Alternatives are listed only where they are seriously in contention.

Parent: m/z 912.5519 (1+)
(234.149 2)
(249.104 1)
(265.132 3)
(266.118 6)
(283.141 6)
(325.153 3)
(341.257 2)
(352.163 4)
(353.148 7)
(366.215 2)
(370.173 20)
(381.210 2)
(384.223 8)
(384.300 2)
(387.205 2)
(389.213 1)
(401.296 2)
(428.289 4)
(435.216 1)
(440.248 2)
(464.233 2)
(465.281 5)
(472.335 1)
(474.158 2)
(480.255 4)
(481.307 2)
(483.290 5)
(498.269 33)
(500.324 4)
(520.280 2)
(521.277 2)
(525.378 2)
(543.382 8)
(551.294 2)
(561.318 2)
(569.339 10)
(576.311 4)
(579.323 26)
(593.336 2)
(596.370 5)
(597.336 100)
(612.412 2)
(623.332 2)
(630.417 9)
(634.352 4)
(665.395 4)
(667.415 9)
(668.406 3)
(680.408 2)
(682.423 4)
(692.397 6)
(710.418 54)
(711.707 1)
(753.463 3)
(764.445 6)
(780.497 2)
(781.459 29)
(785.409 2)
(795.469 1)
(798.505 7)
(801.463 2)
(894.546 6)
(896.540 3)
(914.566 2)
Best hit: NPASKVIAL (confidence 99%)
Mods: none
Elemental formula: C41H73N11O12
Intensity explained: 80%
Cleavages seen: 7 of 8
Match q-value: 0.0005
Order not shown by the fragments: P2-A3
Interpreted peaks:
(234.149 2) <unassigned>
(249.104 1) <unassigned>
(265.132 3) <unassigned>
(266.118 6) <unassigned>
(283.141 6) <b3>
(325.153 3) <unassigned>
(341.257 2) <KVI internal>
(352.163 4) <b4-H2O>
(353.148 7) <b4-NH3>
(366.215 2) <unassigned>
(370.173 20) <b4>
(381.210 2) <unassigned>
(384.223 8) <PASK internal>
(384.300 2) <unassigned>
(387.205 2) <unassigned>
(389.213 1) <unassigned>
(401.296 2) <unassigned>
(428.289 4) <SKVI internal>
(435.216 1) <unassigned>
(440.248 2) <unassigned>
(464.233 2) <unassigned>
(465.281 5) <unassigned>
(472.335 1) <unassigned>
(474.158 2) <unassigned>
(480.255 4) <b5-H2O>
(481.307 2) <unassigned>
(483.290 5) <PASKV internal>
(498.269 33) <b5>
(500.324 4) <unassigned>
(520.280 2) <unassigned>
(521.277 2) <unassigned>
(525.378 2) <unassigned>
(543.382 8) <y5>
(551.294 2) <unassigned>
(561.318 2) <unassigned>
(569.339 10) <a6>
(576.311 4) <unassigned>
(579.323 26) <b6-H2O>
(593.336 2) <unassigned>
(596.370 5) <PASKVI internal>
(597.336 100) <b6>
(612.412 2) <y6-H2O>
(623.332 2) <unassigned>
(630.417 9) <y6>
(634.352 4) <unassigned>
(665.395 4) <unassigned>
(667.415 9) <unassigned>
(668.406 3) <unassigned>
(680.408 2) <unassigned>
(682.423 4) <a7>
(692.397 6) <b7-H2O>
(710.418 54) <b7>
(711.707 1) <unassigned>
(753.463 3) <a8>
(764.445 6) <b8-NH3>
(780.497 2) <y8-H2O>
(781.459 29) <b8>
(785.409 2) <unassigned>
(795.469 1) <unassigned>
(798.505 7) <y8>
(801.463 2) <unassigned>
(894.546 6) <precursor-H2O>
(896.540 3) <unassigned>
(914.566 2) <unassigned>

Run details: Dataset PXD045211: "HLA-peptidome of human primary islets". Sampled organism(s): Homo sapiens. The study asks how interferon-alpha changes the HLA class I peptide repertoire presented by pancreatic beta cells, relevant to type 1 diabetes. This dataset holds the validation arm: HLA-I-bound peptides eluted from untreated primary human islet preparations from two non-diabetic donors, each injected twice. Sample details: material: pancreatic islets; clinical group: non-diabetic donor; treatment: none (untreated); extract: HLA class I-bound peptides (W6/32 immunoprecipitation). The analysis was done without digesting the sample with a protease. The instrument used was timsTOF SCP.